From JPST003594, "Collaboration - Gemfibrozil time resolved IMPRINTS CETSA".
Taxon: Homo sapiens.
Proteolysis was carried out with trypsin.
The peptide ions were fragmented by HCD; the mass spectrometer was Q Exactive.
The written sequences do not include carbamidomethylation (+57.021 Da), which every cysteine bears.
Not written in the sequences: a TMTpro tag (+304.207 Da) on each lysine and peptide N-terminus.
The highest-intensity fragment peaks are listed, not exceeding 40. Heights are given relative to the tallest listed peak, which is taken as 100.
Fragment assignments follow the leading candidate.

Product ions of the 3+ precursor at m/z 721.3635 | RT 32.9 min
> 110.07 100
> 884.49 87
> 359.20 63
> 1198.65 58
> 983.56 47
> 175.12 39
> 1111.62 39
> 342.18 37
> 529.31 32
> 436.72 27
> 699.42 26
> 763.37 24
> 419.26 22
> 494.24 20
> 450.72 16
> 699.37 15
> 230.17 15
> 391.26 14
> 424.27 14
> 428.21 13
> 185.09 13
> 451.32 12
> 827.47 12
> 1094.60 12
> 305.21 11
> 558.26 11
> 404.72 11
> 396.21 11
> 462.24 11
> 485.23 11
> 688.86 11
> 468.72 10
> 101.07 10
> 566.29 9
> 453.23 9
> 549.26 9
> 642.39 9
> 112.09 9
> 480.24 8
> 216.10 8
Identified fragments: 175.12 [y_1 +R], 359.20 [y_3 +PS], 529.31 [y_5 +GI], 642.39 [y_6 +I], 827.47 [y_8 +QG], 884.49 [y_9 +G], 983.56 [y_10 +V], 1111.62 [y_11 +Q], 1198.65 [y_12 +S], 419.26 [b_1 +N], 566.29 [b_2 +M[Oxidation]], 342.18 [y_3-17], 1094.60 [y_11-17], 763.37 [b_4-64], 391.26 [a_1], 185.09 [int. PS], 216.10 [int. SQ], 101.07 [immonium Q], 110.07 [immonium H], 112.09 [immonium R-17], 305.21 [cleaved tag]
Peptide: NM[Oxidation]M[Oxidation]NHSQVGQGIGIPSR
ID confidence: almost certain, 99%
Monoisotopic mass: 2161.0693 Da
Mass error: -0.3 ppm
Intensity explained: 71%
Bond coverage: 11 of 16
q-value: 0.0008
Protein match: CCR4-NOT transcription complex subunit 2 (CNOT2, Q9NZN8)
Location: 138-154
Organism: Homo sapiens
Precursor neutral mass: 2161.069 Da
Order not shown by the fragments: M3-H5, Q10-G11, G13-I14, P15-S16